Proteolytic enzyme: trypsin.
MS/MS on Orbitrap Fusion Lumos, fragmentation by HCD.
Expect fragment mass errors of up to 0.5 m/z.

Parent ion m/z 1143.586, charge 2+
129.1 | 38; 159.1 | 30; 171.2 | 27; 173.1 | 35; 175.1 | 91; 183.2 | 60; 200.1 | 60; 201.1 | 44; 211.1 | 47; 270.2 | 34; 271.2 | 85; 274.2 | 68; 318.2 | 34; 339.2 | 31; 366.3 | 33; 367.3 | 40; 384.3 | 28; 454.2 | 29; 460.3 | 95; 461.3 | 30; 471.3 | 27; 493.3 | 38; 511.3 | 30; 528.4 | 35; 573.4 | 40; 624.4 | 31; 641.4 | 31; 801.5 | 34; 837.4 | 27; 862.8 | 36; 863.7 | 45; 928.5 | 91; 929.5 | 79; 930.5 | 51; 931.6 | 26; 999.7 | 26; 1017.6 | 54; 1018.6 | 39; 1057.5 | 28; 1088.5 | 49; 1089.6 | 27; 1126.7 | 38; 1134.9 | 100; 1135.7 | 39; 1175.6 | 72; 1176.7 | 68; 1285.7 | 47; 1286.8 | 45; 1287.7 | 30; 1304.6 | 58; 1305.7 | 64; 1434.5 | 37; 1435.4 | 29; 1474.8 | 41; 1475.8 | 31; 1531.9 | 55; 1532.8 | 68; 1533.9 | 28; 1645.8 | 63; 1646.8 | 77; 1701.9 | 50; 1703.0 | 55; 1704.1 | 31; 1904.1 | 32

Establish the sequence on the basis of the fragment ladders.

The uncharged mass of the precursor at m/z 1143.586 (2+) is 2285.157 Da.

y series from the C-terminal end, starting value H2O + H+ (19.018):
y1 175.1: +156.1 = R
y2 274.2: +99.1 = V
y3 460.3: +186.1 = W
y4 573.4: +113.1 = L/I
y6 801.5: +228.1 = tentatively D + L/I, or E + V, or M + P, or N + N, order unknown
y7 930.5: +129.0 = E
y8 1017.6: +87.1 = S
y9 1088.5: +70.9 = A
y10 1175.6: +87.1 = S
y11 1304.6: +129.0 = E
y13 1474.8: +170.2 = tentatively A + V, or G + L/I, order unknown
y14 1531.9: +57.1 = G
y15 1645.8: +113.9 = N
Remaining mass between the last y ion and MH+: 640.4 = residues left unassigned

b series (read from the N-terminus; start 1.007, a proton):
b2 200.1: +199.1 = tentatively A + K/Q, order unknown
b3 271.2: +71.1 = A
b4 384.3: +113.1 = L/I
b5 471.3: +87.0 = S
b6 528.4: +57.1 = G
b7 641.4: +113.0 = L/I

Putting the steps together: <gap 199.1>ALSGLNG<gap 170.2>ESASE<gap 228.1>LWVR. This is not a full sequence. Any L could be I.

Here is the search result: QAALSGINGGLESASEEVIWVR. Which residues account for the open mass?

Gap 199.1 -> QA (199.096)
Gap 170.2 -> GL (170.106)
Gap 228.1 -> EV (228.111)
Total: 2285.165 Da calculated, 2285.157 Da from the precursor.

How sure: 0.99
Annotated peaks:
159.1	imm(W)
175.1	y1+
200.1	b2+
271.2	b3+
274.2	y2+
367.3	b4-NH3+
384.3	b4+
454.2	b5-NH3+
460.3	y3+
461.3	y3+ 13C
471.3	b5+
511.3	b6-NH3+
528.4	b6+
573.4	y4+
624.4	b7-NH3+
641.4	b7+
801.5	y6+
930.5	y7+
931.6	y7+ 13C
999.7	y19-H2O++
1017.6	y8+
1018.6	y8+ 13C
1088.5	y9+
1089.6	y9+ 13C
1134.9	precursor-H2O++
1175.6	y10+
1304.6	y11+
1474.8	y13+
1475.8	y13+ 13C
1531.9	y14+
1645.8	y15+
1646.8	y15+ 13C